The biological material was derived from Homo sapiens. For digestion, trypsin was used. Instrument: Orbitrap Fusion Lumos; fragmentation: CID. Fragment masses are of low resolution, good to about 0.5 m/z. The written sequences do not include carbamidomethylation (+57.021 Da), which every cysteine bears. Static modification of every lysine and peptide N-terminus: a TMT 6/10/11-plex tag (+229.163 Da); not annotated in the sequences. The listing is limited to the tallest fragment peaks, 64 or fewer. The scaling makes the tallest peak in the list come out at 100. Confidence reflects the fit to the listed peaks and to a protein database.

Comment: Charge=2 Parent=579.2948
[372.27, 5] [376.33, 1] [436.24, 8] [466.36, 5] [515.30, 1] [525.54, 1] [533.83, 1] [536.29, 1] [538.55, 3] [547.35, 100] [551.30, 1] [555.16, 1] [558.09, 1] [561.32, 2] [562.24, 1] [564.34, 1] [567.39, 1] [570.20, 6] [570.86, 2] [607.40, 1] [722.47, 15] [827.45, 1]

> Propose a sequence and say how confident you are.
* TYLDM(+15.99)NR (confidence 98%)

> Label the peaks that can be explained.
436.24 y3+ | 466.36 a2+ | 570.20 prec-H2O++ | 722.47 b4+